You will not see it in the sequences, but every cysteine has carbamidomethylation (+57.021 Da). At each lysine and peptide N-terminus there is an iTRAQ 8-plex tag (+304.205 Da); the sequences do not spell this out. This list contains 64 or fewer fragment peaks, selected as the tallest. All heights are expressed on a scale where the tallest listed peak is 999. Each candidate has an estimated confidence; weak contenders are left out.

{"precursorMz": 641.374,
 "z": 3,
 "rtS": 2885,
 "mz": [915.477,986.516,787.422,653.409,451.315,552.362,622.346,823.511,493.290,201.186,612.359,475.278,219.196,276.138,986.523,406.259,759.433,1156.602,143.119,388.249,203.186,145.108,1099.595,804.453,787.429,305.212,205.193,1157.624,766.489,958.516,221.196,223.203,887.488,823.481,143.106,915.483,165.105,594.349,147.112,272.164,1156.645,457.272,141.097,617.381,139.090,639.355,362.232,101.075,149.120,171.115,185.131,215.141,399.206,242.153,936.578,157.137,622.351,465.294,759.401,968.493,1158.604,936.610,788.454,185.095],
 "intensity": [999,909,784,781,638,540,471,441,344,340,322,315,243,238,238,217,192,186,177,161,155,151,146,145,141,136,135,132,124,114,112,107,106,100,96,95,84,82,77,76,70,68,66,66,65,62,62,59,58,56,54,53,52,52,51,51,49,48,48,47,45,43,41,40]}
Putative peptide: TSFFQALGITTK 99%
Chemical formula: C75[13C]14H144N20[15N]2O24
Monoisotopic mass: 1921.1134 Da
Share of listed intensity explained: 41%
From protein: Large ribosomal subunit protein uL10 (RPLP0, A0ABI7ZXW2)
Protein positions: 135-146
Taxon: Felis catus
Measured neutral mass: 1921.100 Da
Peak identities:
| m/z | ion |
|---|---|
| 653.409 | y3 |
| 451.315 | y1 |
| 552.362 | y2 |
| 823.511 | y5 |
| 493.290 | b2 |
| 612.359 | a3 |
| 475.278 | b2-H2O |
| 986.523 | b6 |
| 406.259 | b1 |
| 759.433 | a4 |
| 1099.595 | b7 |
| 787.429 | b4 |
| 305.212 | intact tag |
| 766.489 | y4 |
| 887.488 | a5 |
| 915.483 | b5 |
| 1156.645 | b8 |
| 622.351 | b3-H2O |
| 465.294 | a2 |
| 968.493 | b6-H2O |
| 936.610 | y6 |

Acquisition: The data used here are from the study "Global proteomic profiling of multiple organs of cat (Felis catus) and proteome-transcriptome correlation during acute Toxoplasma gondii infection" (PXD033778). Organism: Felis catus. Recorded for this sample: time: 7 days post-infection. The proteins were cleaved with trypsin. MS/MS acquired on TripleTOF 5600.